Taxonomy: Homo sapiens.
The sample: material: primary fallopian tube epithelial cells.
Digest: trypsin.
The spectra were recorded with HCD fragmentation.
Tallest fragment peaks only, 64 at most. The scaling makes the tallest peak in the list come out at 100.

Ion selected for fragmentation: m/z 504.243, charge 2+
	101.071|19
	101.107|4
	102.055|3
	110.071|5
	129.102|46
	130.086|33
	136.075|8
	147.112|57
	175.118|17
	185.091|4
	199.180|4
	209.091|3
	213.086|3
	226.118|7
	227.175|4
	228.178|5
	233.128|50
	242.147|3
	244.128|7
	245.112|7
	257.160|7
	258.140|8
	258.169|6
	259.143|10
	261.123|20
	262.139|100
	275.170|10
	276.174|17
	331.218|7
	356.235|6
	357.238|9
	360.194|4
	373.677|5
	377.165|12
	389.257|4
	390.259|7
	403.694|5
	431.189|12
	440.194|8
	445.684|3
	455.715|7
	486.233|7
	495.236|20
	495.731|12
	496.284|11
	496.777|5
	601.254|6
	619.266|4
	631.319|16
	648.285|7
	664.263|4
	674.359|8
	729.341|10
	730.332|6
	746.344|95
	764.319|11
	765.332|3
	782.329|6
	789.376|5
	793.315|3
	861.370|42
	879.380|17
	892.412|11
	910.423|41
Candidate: PYVRDDDK - near certain
Mods: none; Formula: C43H66N12O16; Precursor neutral mass: 1006.471 Da; Residues the ladder does not order: R4-D5
Explained peaks:
	101.071|19 = none
	101.107|4 = K immonium
	102.055|3 = none
	110.071|5 = none
	129.102|46 = y1-H2O
	130.086|33 = y1-NH3
	136.075|8 = Y immonium
	147.112|57 = y1
	175.118|17 = none
	185.091|4 = none
	199.180|4 = none
	209.091|3 = none
	213.086|3 = none
	226.118|7 = none
	227.175|4 = none
	228.178|5 = none
	233.128|50 = a2
	242.147|3 = none
	244.128|7 = y2-H2O
	245.112|7 = y2-NH3
	257.160|7 = none
	258.140|8 = none
	258.169|6 = none
	259.143|10 = none
	261.123|20 = b2
	262.139|100 = y2
	275.170|10 = none
	276.174|17 = none
	331.218|7 = none
	356.235|6 = none
	357.238|9 = none
	360.194|4 = b3
	373.677|5 = b6++
	377.165|12 = y3
	389.257|4 = none
	390.259|7 = none
	403.694|5 = none
	431.189|12 = b7++
	440.194|8 = none
	445.684|3 = none
	455.715|7 = y7++
	486.233|7 = internal-VRDD
	495.236|20 = p-H2O++
	495.731|12 = p-NH3++
	496.284|11 = none
	496.777|5 = none
	601.254|6 = none
	619.266|4 = none
	631.319|16 = b5
	648.285|7 = none
	664.263|4 = none
	674.359|8 = none
	729.341|10 = none
	730.332|6 = y6-NH3
	746.344|95 = b6
	764.319|11 = none
	765.332|3 = none
	782.329|6 = none
	789.376|5 = none
	793.315|3 = none
	861.370|42 = b7
	879.380|17 = none
	892.412|11 = y7-H2O
	910.423|41 = y7